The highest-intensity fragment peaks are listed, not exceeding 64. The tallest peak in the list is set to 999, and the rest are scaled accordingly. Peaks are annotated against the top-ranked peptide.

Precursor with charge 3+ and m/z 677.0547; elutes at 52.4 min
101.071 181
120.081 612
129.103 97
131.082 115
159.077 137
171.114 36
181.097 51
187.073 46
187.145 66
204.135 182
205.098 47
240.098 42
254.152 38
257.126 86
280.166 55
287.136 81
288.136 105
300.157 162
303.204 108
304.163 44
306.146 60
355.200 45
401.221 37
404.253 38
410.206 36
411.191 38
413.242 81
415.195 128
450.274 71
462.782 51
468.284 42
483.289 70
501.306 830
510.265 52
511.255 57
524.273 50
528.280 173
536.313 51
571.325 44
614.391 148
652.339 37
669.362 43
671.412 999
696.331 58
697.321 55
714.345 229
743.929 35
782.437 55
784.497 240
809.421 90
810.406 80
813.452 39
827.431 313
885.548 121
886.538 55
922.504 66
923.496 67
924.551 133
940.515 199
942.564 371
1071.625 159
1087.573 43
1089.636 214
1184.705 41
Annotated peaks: y2 +GK at 204.135; y3 +V at 303.204; y4 +T at 404.253; y5 +P at 501.306; y6 +L at 614.391; y7 +G at 671.412; y8 +L at 784.497; y9 +T at 885.548; y10 +G at 942.564; y11 +F at 1089.636; b2 +SA at 159.077; b3 +Q at 287.136; b4 +Q at 415.195; b5 +L at 528.280; b7 +GE at 714.345; b8 +L at 827.431; b9 +L at 940.515; y1-H2O at 129.103; y10-H2O at 924.551; y10-H2O²⁺ at 462.782; y11-H2O at 1071.625; y11-H2O²⁺ at 536.313; y12-H2O at 1184.705; b5-H2O at 510.265; b5-NH3 at 511.255; b7-H2O at 696.331; b7-NH3 at 697.321; b8-H2O at 809.421; b8-NH3 at 810.406; b9-H2O at 922.504; b9-NH3 at 923.496; a2 at 131.082; int. LG at 171.114; int. GE at 187.073; int. FG at 205.098; int. QQ at 257.126; int. FGT-H2O at 288.136; int. LGE at 300.157; int. FGT at 306.146; int. PTVG at 355.200; int. LGEL at 413.242; imm Q at 101.071; imm F at 120.081
Top candidate: SAQQLGELLFGTLGLPTVGK
ID confidence: confident, 99%
PTMs: none; Formula: C92H153N23O28; Calculated monoisotopic mass: 2028.1255 Da; Error: +8.2 ppm; Share of listed intensity explained: 88%; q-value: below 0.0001; Protein's organism: Nitratidesulfovibrio vulgaris; Order not shown by the fragments: S1-A2, G6-E7, G19-K20

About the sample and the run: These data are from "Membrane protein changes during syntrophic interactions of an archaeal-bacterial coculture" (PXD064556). Species in the dataset: Nitratidesulfovibrio vulgaris str. Hildenborough and Methanococcus maripaludis S2. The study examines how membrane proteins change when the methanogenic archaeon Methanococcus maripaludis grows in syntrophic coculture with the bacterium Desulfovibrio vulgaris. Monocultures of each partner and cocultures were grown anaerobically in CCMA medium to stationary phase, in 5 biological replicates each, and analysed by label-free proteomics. Proteolytic enzyme: trypsin. Fragmentation: HCD; instrument: Orbitrap Exploris 480.